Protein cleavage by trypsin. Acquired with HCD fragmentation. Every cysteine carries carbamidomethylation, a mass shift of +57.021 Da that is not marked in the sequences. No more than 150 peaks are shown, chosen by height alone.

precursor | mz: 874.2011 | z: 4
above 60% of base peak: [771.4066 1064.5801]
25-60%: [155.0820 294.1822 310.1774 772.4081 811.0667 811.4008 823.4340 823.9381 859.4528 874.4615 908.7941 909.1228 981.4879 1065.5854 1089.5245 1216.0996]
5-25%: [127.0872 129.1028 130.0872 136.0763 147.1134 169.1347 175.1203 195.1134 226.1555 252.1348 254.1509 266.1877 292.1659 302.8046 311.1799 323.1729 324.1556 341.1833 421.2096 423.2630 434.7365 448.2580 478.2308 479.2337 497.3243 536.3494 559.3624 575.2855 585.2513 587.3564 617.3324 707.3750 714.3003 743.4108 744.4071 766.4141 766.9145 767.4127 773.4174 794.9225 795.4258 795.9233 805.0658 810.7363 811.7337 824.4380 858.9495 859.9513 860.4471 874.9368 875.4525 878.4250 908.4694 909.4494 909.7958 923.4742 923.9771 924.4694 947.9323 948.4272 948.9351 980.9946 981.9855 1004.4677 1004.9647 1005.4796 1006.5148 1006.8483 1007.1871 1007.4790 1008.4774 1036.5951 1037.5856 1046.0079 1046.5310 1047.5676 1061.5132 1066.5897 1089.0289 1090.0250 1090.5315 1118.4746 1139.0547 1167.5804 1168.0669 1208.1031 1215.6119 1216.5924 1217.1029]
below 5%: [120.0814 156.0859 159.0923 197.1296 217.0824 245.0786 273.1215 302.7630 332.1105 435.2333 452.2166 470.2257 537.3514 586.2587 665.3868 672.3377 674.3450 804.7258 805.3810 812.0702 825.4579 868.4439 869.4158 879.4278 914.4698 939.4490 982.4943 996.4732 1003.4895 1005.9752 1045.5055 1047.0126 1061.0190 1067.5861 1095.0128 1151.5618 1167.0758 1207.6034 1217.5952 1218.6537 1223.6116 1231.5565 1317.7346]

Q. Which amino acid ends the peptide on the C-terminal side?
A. That is lysine (K).

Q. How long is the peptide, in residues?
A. A total of 35 residues.

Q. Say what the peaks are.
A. 127.0872: a2+ | 129.1028: y1-H2O+ | 130.0872: y1-NH3+ | 136.0763: Imm-Y | 147.1134: y1+ | 155.0820: b2+ | 156.0859: b2+ isotope | 169.1347: internal-PV-CO | 195.1134: internal-PP | 197.1296: internal-PV | 217.0824: internal-SE | 245.0786: internal-ED | 252.1348: b3+ | 254.1509: internal-VPG | 292.1659: y2-H2O+ | 294.1822: internal-PPV | 310.1774: y2+ | 311.1799: y2+ isotope | 324.1556: internal-PPE | 332.1105: internal-SED | 341.1833: internal-PGVS | 421.2096: internal-PPPE | 423.2630: y3+ | 448.2580: internal-PPVPG | 470.2257: internal-PGVSE | 478.2308: b5+ | 479.2337: b5+ isotope | 536.3494: y4+ | 537.3514: y4+ isotope | 575.2855: b6+ | 585.2513: internal-PGVSED | 586.2587: internal-PGVSED isotope | 587.3564: internal-PPVPPV | 617.3324: internal-PPEPPV | 665.3868: y5+ | 672.3377: b7+ | 743.4108: a8+ | 766.4141: y14++ | 766.9145: y14++ isotope | 767.4127: y14++ 2nd isotope | 771.4066: b8+ | 772.4081: b8+ isotope | 773.4174: b8+ 2nd isotope | 794.9225: y15++ | 795.4258: y15++ isotope | 795.9233: y15++ 2nd isotope | 810.7363: y24+++ | 811.0667: y24+++ isotope | 811.4008: y24+++ 2nd isotope | 811.7337: y24+++ 3rd isotope | 823.4340: y16++ | 823.9381: y16++ isotope | 824.4380: y16++ 2nd isotope | 858.9495: y17++ | 859.4528: y17++ isotope | 859.9513: y17++ 2nd isotope | 860.4471: y17++ 3rd isotope | 908.4694: y27+++ | 914.4698: y18-H2O++ | 923.4742: y18++ | 923.9771: y18++ isotope | 980.9946: y19++ | 981.4879: y19++ isotope | 981.9855: y19++ 2nd isotope | 982.4943: y19++ 3rd isotope | 1045.5055: y20++ | 1046.0079: y20++ isotope | 1064.5801: b11+ | 1065.5854: b11+ isotope | 1066.5897: b11+ 2nd isotope | 1067.5861: b11+ 3rd isotope | 1089.0289: y21++ | 1089.5245: y21++ isotope | 1090.0250: y21++ 2nd isotope | 1090.5315: y21++ 3rd isotope | 1167.0758: y23++ | 1167.5804: y23++ isotope | 1215.6119: y24++ | 1218.6537: b13+ | 1317.7346: b14+

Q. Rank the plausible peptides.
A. GPPPEPPVPPVPGVSEDEAGGPGGADRAEIELLYK
Reliability: 99%